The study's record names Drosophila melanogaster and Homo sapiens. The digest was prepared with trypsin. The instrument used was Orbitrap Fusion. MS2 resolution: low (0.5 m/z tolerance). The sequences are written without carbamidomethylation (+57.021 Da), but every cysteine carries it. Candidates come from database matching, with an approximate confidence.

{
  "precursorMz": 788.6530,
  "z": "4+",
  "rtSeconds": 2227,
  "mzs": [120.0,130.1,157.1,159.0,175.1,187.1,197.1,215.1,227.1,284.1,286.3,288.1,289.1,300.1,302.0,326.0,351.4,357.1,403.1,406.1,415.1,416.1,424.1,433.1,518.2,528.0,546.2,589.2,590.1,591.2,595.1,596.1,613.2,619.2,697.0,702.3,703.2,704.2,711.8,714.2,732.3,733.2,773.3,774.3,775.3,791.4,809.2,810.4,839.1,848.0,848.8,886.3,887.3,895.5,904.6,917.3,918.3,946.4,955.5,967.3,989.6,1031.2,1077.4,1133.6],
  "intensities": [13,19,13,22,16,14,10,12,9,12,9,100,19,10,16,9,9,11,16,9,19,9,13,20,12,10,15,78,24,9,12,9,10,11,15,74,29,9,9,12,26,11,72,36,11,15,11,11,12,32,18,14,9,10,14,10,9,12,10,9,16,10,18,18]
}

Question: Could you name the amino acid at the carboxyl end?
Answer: R, arginine.

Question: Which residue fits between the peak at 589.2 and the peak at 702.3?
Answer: The residue mass of leucine or isoleucine (L/I) is 113.1, which matches the gap of 113.1.

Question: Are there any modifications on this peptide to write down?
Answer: No reportable modification.

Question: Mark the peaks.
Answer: 175.1 = y1 | 288.1 = y2 | 403.1 = y3 | 589.2 = y4 | 702.3 = y5 | 773.3 = y6 | 791.4 = y14++ | 848.0 = y15++ | 904.6 = y16++ | 1077.4 = y19++ | 215.1 = b2 | 302.0 = b3 | 433.1 = b4 | 546.2 = b5 | 732.3 = b6 | 415.1 = b4-H2O | 714.2 = b6-H2O | 187.1 = a2 | 518.2 = a5 | 886.3 = b8 or y7 | 1133.6 = b21++ or y20++ | 159.0 = immonium W | 590.1 = y4 iso1 | 703.2 = y5 iso1 | 733.2 = b6 iso1 | 774.3 = y6 iso1

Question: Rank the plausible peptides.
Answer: ITSMLWGPLDETIITGHDNGNIAIWDIR
Assignment confidence: 0.99

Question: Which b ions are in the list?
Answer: b2, b3, b4, b5 and b6.

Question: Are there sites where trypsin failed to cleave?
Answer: None present.

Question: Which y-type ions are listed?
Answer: y1, y2, y3, y4, y5, y6, y14, y15, y16 and y19.

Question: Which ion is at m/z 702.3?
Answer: The peak at m/z 702.3 comes from y5, that is, the last 5 residues (IWDIR), charge 1+.